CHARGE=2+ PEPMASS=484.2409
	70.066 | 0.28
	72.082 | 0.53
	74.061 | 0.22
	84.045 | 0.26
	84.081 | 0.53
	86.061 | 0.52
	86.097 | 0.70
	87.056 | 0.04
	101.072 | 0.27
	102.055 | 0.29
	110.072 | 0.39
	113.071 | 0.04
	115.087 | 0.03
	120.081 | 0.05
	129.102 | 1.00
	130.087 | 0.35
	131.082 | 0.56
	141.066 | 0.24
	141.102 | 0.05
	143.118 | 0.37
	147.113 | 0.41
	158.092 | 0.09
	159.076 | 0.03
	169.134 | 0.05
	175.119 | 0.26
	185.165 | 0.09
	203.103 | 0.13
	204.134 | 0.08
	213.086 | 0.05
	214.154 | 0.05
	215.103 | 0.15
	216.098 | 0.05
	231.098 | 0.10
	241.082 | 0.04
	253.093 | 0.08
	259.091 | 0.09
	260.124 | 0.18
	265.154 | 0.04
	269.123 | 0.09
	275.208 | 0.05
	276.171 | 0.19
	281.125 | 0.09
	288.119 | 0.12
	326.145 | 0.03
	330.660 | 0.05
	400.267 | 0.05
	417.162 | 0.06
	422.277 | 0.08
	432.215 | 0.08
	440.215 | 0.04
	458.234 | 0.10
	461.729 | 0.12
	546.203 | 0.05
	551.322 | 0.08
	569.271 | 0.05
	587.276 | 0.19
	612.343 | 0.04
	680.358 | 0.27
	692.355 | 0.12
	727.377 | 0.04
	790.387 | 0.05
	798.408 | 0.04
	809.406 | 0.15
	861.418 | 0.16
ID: [Carbamidomethyl]-TEEEFKK [probable, 90%]
Modified residues: carbamidomethylation on the N-terminus
From protein: Protein disulfide-isomerase A3 (Pdia3, P27773)
Residues: 141-147
Protein's organism: Mus musculus
Precursor neutral mass: 966.467 Da
Annotation: 147.113 y1+, 275.208 y2+, 422.277 y3+, 551.322 y4+, 680.358 y5+, 809.406 y6+, 159.076 b1+, 288.119 b2+, 417.162 b3+, 546.203 b4+, 129.102 y1-H2O+, 130.087 y1-NH3+, 131.082 a1+, 260.124 a2+, 74.061 imm. T, 84.045 imm. E-H2O, 84.081 imm. K-NH3, 102.055 imm. E, 120.081 imm. F

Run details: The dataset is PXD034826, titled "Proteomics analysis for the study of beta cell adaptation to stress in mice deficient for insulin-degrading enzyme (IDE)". Species sampled: Mus musculus. Islets (~100 per mouse) lysed in RIPA, ethanol-precipitated, reduced/alkylated (TCEP/CAA), trypsin digested; nanoLC on 50 cm C18 column, 180 min gradient, Q Exactive Plus, top-10 data-dependent HCD, triplicate injections. Digestion of the proteins employed trypsin. The peak lists were processed by MaxQuant, which moves fragments of known charge to their 1+ m/z.